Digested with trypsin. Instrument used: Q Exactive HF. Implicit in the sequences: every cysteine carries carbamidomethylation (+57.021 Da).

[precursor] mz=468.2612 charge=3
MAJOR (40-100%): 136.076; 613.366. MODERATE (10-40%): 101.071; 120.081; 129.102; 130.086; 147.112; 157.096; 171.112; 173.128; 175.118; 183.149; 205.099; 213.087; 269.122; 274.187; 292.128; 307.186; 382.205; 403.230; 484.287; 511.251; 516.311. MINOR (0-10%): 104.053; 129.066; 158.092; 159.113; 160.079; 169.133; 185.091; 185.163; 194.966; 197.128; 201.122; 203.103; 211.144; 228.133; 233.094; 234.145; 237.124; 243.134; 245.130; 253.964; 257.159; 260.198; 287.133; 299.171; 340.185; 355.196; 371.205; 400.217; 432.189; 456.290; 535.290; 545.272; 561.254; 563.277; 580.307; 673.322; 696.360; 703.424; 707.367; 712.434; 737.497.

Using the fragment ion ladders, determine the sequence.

The precursor appears at m/z 468.2612 with charge 3+; its neutral mass is 1401.762 Da.

y series, read from the C-terminus, beginning at water plus a proton (19.018):
y1 175.118: +156.100 = R
y2 274.187: +99.069 = V
y3 403.230: +129.043 = E
y4 516.311: +113.081 = L/I
y5 613.366: +97.055 = P
y6 712.434: +99.068 = V
From the last y ion to the intact peptide (MH+): 690.34 = a gap, left open

b-ion series, N-terminus onward, starting at 1.007 (a proton):
b2 171.112: +170.105 = a gap (could be A + V, or G + L/I, in either order)
b3 228.133: +57.021 = G
b4 299.171: +71.038 = A
b5 400.217: +101.046 = T
b6 563.277: +163.060 = Y

Across the two ladders, b 563.277 to the complement of y 712.434: 128.07 = Q

Result: [170.105 Da]GATYQVPLEVR, incomplete where a mass is shown. Leu and Ile weigh the same, so both are written L.

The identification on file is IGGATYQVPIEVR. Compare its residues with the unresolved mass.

170.105 Da is IG, whose residues add up to 170.106.
Whole peptide: calculated 1401.762 Da, measured 1401.762.

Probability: 99%
Assignments:
613.366 y5
136.076 imm(Y)
274.187 y2
175.118 y1
101.071 imm(Q)
403.230 y3
307.186 y5^2+
183.149 internal PI-CO
516.311 y4
292.128 internal YQ
382.205 b5-H2O
171.112 b2
340.185 internal PIE
197.128 internal VP
169.133 internal VP-CO
211.144 internal PI
400.217 b5
545.272 b6-H2O
228.133 b3
158.092 y1-NH3
673.322 b7-H2O
712.434 y6
257.159 y2-NH3
287.133 internal GGAT
563.277 b6
299.171 b4
129.066 internal GA
243.134 internal IE
535.290 a6